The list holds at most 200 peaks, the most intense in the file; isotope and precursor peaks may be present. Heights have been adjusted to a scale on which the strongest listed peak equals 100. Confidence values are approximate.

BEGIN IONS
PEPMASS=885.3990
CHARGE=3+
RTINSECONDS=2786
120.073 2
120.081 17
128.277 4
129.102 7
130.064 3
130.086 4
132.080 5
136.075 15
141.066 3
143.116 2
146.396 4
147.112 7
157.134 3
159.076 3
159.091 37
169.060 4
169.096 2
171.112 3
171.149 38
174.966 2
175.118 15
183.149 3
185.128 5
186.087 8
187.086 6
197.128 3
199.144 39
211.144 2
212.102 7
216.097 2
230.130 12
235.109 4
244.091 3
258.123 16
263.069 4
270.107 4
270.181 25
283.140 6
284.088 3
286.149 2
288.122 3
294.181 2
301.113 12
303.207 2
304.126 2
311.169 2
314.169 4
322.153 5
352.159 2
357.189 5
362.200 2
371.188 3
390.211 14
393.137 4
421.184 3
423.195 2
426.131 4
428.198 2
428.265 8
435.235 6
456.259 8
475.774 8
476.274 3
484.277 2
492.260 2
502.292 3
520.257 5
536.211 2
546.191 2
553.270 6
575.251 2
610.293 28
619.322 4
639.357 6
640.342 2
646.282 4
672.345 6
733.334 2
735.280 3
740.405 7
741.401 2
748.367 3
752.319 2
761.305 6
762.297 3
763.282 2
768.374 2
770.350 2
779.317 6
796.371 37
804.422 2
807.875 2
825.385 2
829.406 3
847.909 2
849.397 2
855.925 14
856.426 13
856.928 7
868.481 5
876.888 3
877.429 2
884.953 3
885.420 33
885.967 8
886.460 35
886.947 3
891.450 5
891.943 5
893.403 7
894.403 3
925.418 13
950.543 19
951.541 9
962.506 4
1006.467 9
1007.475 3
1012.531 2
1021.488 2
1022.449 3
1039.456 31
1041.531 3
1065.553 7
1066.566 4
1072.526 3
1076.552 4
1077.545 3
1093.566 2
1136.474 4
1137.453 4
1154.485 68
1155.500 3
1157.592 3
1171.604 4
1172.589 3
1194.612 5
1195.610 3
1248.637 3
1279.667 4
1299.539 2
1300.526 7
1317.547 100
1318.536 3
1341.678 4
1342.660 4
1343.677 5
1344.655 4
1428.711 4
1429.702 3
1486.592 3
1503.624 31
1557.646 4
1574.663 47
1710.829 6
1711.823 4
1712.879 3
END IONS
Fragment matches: immonium F 120.081, y1-H2O 129.102, y1-NH3 130.086, immonium Y 136.075, y1 147.112, b2-NH3 169.060, b2 186.087, b3-NH3 284.088, b3 301.113, y3 303.207, y9++ 475.774, y9++ iso1 476.274, y5 502.292, b5-NH3 546.191, y6 639.357, y7 740.405, y16++ 855.925, y16++ iso1 856.426, y16++ iso2 856.928, y17++ 891.450, y9 950.543, y9 iso1 951.541, y10 1065.553, y10 iso1 1066.566, y11 1194.612, y11 iso1 1195.610, y12 1341.678, y13 1428.711, y13 iso1 1429.702, y16 1710.829, y16 iso1 1711.823
Likeliest peptide: ANDFDM[Oxidation]YAPNASFEDPLTHAQGVK - firm
Modifications: oxidation on M6
Chemical formula: C116H168N30O40S
Monoisotopic mass: 2653.1755 Da
Backbone bonds with an ion: 14 of 23
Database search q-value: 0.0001
Protein's organism: Arabidopsis thaliana
Measured neutral mass: 2653.175 Da

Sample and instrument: Species sampled: Arabidopsis thaliana. Proteolysis was carried out with trypsin. Instrument: Orbitrap Exploris 480; fragmentation: HCD.